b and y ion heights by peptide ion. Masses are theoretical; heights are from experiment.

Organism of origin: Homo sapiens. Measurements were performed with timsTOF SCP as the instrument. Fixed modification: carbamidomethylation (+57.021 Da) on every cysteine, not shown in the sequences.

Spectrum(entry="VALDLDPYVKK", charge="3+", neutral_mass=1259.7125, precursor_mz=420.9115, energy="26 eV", Mz=[317.700, 374.276, 512.308, 537.340, 545.811, 634.392, 749.419, 977.530], i=[58, 54, 73, 63, 76, 100, 70, 15], ann=["y5(2+)", "y3", "b5", "y4", "y9(2+)", "y5", "y6", "y8"])

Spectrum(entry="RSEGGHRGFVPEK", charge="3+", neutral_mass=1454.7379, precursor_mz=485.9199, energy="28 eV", Mz=[373.183, 373.208, 472.277, 492.742, 542.276, 542.288, 655.323, 780.386], i=[58, 9, 81, 91, 100, 70, 89, 51], ann=["b3", "y3", "y4", "b9(2+)", "b10(2+)", "y10(2+)", "b12(2+)", "b7"])

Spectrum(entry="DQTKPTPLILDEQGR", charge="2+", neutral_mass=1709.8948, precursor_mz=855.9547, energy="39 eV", Mz=[345.140, 473.235, 489.242, 671.336, 717.353, 830.437, 994.557, 1040.573, 1238.674], i=[54, 85, 42, 65, 100, 52, 7, 46, 18], ann=["b3", "b4", "y4", "b6", "y6", "y7", "b9", "y9", "y11"])

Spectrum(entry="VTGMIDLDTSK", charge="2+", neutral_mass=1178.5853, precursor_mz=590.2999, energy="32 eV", Mz=[389.185, 450.219, 502.269, 563.304, 678.330, 791.415, 922.455, 979.477, 1080.524], i=[96, 49, 100, 62, 55, 62, 50, 48, 73], ann=["b4", "y4", "b5", "y5", "y6", "y7", "y8", "y9", "y10"])

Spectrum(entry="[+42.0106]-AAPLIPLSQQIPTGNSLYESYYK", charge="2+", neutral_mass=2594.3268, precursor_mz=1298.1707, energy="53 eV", Mz=[282.145, 310.176, 395.229, 473.239, 508.313, 560.271, 689.314, 852.377, 933.540, 1174.683, 1421.658], i=[49, 57, 100, 33, 84, 21, 38, 39, 35, 24, 12], ann=["b3", "y2", "b4", "y3", "b5", "y4", "y5", "y6", "b9", "b11", "y12"])

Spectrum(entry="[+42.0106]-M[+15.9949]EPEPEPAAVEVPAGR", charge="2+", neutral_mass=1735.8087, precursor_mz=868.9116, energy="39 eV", Mz=[319.096, 400.230, 499.299, 545.191, 628.341, 727.410, 771.287, 798.447, 868.339, 966.537, 1010.414, 1192.632], i=[81, 72, 100, 86, 100, 95, 50, 9, 91, 69, 65, 43], ann=["b2", "y4", "y5", "b4", "y6", "y7", "b6", "y8", "b7", "y10", "b9", "y12"])

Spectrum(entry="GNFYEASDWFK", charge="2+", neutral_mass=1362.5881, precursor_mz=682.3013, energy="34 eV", Mz=[294.181, 319.140, 480.261, 482.203, 595.287, 611.246, 682.320, 753.357, 882.399, 1045.463, 1192.531], i=[68, 52, 50, 33, 94, 100, 89, 66, 52, 55, 50], ann=["y2", "b3", "y3", "b4", "y4", "b5", "y5", "y6", "y7", "y8", "y9"])

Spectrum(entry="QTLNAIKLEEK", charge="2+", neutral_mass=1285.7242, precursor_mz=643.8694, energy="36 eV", Mz=[276.155, 343.198, 405.198, 457.241, 518.282, 646.377, 759.461, 830.498, 882.541, 944.541, 1011.583, 1057.625], i=[81, 49, 49, 76, 29, 95, 48, 100, 60, 54, 34, 40], ann=["y2", "b3", "y3", "b4", "y4", "y5", "y6", "y7", "b8", "y8", "b9", "y9"])

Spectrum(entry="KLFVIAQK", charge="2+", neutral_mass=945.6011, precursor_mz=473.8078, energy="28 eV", Mz=[275.171, 346.208, 389.255, 459.293, 488.323, 558.361, 601.407, 672.444, 705.429, 818.513], i=[32, 71, 34, 72, 100, 67, 19, 30, 76, 52], ann=["y2", "y3", "b3", "y4", "b4", "y5", "b5", "b6", "y6", "y7"])

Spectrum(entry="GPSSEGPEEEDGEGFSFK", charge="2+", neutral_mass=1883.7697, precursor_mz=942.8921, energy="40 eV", Mz=[294.181, 458.188, 515.210, 528.282, 585.303, 612.262, 714.346, 741.305, 771.367, 870.348, 886.394, 1015.437, 1114.417], i=[42, 78, 67, 66, 21, 93, 81, 67, 60, 100, 21, 46, 85], ann=["y2", "b5", "b6", "y4", "y5", "b7", "y6", "b8", "y7", "b9", "y8", "y9", "b11"])

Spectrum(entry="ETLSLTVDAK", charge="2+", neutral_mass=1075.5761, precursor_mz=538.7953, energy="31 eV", Mz=[231.098, 333.177, 344.182, 431.214, 432.245, 533.293, 646.377, 733.409, 846.493, 859.441, 947.541], i=[28, 58, 34, 14, 24, 100, 49, 90, 36, 18, 22], ann=["b2", "y3", "b3", "b4", "y4", "y5", "y6", "y7", "y8", "b8", "y9"])

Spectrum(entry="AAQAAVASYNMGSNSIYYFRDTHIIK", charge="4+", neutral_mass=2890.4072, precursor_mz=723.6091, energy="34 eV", Mz=[271.140, 342.177, 373.281, 413.214, 512.283, 515.296, 583.320, 596.827, 611.388, 670.352, 678.359, 734.901, 778.417, 833.415, 835.438, 878.954, 907.465, 947.458, 972.985, 1030.007, 1155.055, 1190.573], i=[68, 63, 54, 46, 43, 71, 13, 80, 35, 52, 26, 67, 59, 52, 54, 62, 100, 40, 58, 58, 58, 33], ann=["b3", "b4", "y3", "b5", "b6", "y8(2+)", "b7", "y9(2+)", "y5", "b8", "y10(2+)", "y11(2+)", "y12(2+)", "b9", "y13(2+)", "y14(2+)", "y15(2+)", "b10", "y16(2+)", "y17(2+)", "y19(2+)", "y20(2+)"])